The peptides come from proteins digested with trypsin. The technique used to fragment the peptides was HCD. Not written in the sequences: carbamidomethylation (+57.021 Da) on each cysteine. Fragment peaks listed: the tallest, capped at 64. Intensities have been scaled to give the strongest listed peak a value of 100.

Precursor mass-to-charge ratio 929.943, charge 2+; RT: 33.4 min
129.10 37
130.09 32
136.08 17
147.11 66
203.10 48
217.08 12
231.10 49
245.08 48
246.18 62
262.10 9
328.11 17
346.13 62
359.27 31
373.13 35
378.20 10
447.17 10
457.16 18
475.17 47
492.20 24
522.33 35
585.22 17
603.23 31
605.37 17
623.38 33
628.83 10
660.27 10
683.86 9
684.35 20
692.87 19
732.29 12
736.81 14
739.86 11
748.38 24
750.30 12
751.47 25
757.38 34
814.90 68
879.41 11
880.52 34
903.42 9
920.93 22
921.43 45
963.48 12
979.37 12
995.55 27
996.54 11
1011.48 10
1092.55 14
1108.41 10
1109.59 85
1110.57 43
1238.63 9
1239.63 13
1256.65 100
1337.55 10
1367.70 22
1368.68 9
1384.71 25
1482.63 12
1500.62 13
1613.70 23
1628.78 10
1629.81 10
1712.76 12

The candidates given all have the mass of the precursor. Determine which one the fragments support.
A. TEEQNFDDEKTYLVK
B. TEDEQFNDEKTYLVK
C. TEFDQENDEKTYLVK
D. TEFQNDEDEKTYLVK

It's B: TEDEQFNDEKTYLVK.

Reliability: near certain
Annotation:
mz,ion
129.10,y1-H2O
130.09,y1-NH3
136.08,imm Y
147.11,y1
203.10,a2
217.08,int(ED-CO)
231.10,b2
245.08,int(ED)
246.18,y2
328.11,b3-H2O
346.13,b3
359.27,y3
373.13,int(DEQ)
378.20,int(TYL)
447.17,a4
457.16,b4-H2O
475.17,b4
522.33,y4
585.22,b5-H2O
603.23,b5
605.37,y5-H2O
623.38,y5
628.83,y10 2+
660.27,b11-H2O 2+
683.86,y11-H2O 2+
684.35,y11-NH3 2+
692.87,y11 2+
732.29,b6-H2O
748.38,y12-H2O 2+
750.30,b6
751.47,y6
757.38,y12 2+
814.90,y13 2+
879.41,y14 2+
880.52,y7
920.93,p-H2O 2+
921.43,p-NH3 2+
979.37,b8
995.55,y8
1092.55,y9-NH3
1108.41,b9
1109.59,y9
1238.63,y10-H2O
1239.63,y10-NH3
1256.65,y10
1337.55,b11
1384.71,y11
1500.62,b12
1613.70,b13
1628.78,y13
1712.76,b14